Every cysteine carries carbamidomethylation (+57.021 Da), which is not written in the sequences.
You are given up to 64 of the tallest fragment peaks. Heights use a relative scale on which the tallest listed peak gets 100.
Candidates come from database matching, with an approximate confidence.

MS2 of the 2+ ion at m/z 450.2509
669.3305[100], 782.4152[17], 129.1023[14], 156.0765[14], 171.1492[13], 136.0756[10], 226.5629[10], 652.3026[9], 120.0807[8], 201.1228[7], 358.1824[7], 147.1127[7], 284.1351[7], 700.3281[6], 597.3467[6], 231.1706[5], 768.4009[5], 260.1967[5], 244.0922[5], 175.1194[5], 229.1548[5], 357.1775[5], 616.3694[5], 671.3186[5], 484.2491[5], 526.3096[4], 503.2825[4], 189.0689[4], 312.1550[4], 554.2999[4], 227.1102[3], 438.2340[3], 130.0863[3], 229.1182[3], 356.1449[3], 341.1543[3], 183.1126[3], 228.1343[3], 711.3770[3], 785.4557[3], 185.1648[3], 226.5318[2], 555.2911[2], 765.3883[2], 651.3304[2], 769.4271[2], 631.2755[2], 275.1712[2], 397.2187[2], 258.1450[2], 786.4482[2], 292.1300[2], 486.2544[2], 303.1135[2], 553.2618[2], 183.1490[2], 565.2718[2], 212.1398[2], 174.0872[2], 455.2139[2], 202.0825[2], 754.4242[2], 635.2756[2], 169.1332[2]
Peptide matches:
- NSRPVDLV: very strong
Modifications: none; Explained intensity: 45%; Bond coverage: 6 of 7; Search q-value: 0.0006; Source protein: Nitroreductase (CBS1_09875, A0ABX5QUY7); Protein positions: 41-48; Organism: Fervidobacterium changbaicum; Neutral mass: 898.487 Da; Termini: one end was not made by the enzyme; Order taken from the database: P4-V5
What each peak is: 669.33: b6 | 782.42: b7 | 652.30: b6-NH3 | 201.12: int DL-CO | 358.18: b3 | 231.17: y2 | 526.31: a5 | 312.16: int PVD | 554.30: b5 | 229.12: int DL | 341.15: b3-NH3 | 785.46: y7 | 765.39: b7-NH3 | 174.09: a2 | 202.08: b2 | 754.42: a7

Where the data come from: The sample under study is from Fervidobacterium changbaicum. Conditions of this sample: strain: CBS-1; genome: CP026721. For digestion, trypsin was used. Tandem mass spectra were obtained on Orbitrap Exploris 480.